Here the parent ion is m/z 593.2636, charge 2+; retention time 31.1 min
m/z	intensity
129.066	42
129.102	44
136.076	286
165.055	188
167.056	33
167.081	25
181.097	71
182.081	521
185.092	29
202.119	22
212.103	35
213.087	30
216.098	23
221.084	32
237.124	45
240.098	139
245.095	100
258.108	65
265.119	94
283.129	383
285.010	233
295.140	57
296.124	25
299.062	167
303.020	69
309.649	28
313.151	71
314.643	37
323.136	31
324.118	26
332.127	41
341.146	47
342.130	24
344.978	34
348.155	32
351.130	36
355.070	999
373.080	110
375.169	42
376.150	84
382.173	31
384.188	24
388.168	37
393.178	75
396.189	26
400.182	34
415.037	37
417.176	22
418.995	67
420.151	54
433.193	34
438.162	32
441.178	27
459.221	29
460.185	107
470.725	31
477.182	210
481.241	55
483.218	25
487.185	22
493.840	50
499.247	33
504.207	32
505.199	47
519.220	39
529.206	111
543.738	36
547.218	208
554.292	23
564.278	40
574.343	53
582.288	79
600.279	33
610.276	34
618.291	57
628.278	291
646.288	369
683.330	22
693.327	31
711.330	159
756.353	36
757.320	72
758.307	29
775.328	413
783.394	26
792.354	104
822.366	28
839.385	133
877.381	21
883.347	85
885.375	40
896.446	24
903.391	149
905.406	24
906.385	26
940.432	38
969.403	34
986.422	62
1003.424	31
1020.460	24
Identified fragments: 182.081 [y1+] | 283.129 [y2+] | 245.095 [b2+] | 332.127 [b3+] | 460.185 [b4+] | 547.218 [b5+] | 646.288 [b6+] | 775.328 [b7+] | 903.391 [b8+] | 265.119 [y2-H2O+] | 393.178 [y3-H2O+] | 1020.460 [y9-H2O+] | 181.097 [b2-CH4SO+] | 396.189 [b4-CH4SO+] | 483.218 [b5-CH4SO+] | 529.206 [b5-H2O+] | 582.288 [b6-CH4SO+] | 628.278 [b6-H2O+] | 711.330 [b7-CH4SO+] | 757.320 [b7-H2O+] | 758.307 [b7-NH3+] | 839.385 [b8-CH4SO+] | 885.375 [b8-H2O+] | 940.432 [b9-CH4SO+] | 986.422 [b9-H2O+] | 519.220 [a5+] | 618.291 [a6+] | 295.140 [internal PSQ-H2O] | 313.151 [internal PSQ] | 400.182 [internal PSQS] | 499.247 [internal PSQSV] | 136.076 [Y immonium]
Best candidate: M[Oxidation]PSQSVEQTY
ID confidence: secure
Modified residues: oxidation on M1; Monoisotopic mass: 1184.5020 Da; Share of listed intensity explained: 49%; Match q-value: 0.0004; Protein's organism: Homo sapiens; Precursor neutral mass: 1184.513 Da; Order taken from the database: M1-P2

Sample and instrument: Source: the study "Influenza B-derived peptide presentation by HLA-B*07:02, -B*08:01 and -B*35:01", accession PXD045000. Sample species: Homo sapiens. The sample: strain: C1R.B*35:01; material: B-lymphoblastoid cells; genotype: transfected with HLA-B*35:01; treatment: uninfected; extract: HLA class I peptides immunopurified with W6/32 antibody; fraction: pool 9. The peptides under study were measured in the absence of a protease digestion step. Measurements were performed with Q Exactive as the instrument.